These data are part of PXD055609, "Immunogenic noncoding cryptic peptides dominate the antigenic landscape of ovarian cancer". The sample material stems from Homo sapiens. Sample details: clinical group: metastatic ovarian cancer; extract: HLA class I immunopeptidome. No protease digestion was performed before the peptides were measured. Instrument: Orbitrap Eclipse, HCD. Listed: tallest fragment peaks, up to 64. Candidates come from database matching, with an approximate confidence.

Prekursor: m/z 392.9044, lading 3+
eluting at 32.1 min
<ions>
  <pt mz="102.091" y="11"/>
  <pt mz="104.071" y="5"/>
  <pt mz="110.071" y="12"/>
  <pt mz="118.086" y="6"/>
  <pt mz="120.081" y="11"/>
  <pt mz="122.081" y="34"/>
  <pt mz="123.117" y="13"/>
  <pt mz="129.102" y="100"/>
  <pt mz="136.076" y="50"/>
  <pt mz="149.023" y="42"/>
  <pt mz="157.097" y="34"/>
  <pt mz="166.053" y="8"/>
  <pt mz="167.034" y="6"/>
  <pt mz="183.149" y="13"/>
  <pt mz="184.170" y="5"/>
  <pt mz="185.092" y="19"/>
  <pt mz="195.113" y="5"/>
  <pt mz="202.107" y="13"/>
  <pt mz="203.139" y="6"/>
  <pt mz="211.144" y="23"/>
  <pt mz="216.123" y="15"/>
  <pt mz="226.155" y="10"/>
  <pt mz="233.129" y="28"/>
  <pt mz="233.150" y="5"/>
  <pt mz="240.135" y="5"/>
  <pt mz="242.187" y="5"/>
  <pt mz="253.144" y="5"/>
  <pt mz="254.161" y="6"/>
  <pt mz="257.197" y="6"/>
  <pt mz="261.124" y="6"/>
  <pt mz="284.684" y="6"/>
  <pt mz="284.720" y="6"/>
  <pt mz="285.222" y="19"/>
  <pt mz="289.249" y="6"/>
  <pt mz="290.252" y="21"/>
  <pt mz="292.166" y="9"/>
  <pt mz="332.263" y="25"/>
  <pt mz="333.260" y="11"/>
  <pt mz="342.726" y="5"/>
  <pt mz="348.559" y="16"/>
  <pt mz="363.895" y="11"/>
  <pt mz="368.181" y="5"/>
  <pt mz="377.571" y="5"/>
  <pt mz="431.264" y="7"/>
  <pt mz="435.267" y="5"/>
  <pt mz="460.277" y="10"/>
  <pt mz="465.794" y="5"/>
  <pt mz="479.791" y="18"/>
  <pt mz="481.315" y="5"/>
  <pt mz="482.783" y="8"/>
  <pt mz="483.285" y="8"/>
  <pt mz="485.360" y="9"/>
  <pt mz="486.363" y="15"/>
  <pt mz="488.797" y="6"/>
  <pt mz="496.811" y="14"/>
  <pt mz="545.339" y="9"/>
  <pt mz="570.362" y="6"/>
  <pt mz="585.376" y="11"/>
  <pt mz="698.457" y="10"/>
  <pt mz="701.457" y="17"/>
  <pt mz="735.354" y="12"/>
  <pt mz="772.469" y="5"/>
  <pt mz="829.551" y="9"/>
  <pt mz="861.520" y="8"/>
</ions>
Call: SPYKKLKEAL
Assignment confidence: very high, 99%
Runners-up: none close
Modifications: none; Molecular formula: C55H93N13O15; Precursor mass error: -0.0 ppm; Matched intensity: 21%; Bond coverage: 6 of 9; Protein: Trafficking protein particle complex subunit 10 (TRAPPC10, P48553); Species: Homo sapiens; Precursor neutral mass: 1175.691 Da; Residues the ladder does not order: K5-L6, K7-E8, A9-L10
Peak assignments: 136.076 (Imm-Y) | 157.097 (a2) | 185.092 (b2) | 203.139 (y2) | 363.895 (y9+++) | 460.277 (y4) | 496.811 (y8++) | 545.339 (y9++) | 701.457 (y6) | 829.551 (y7)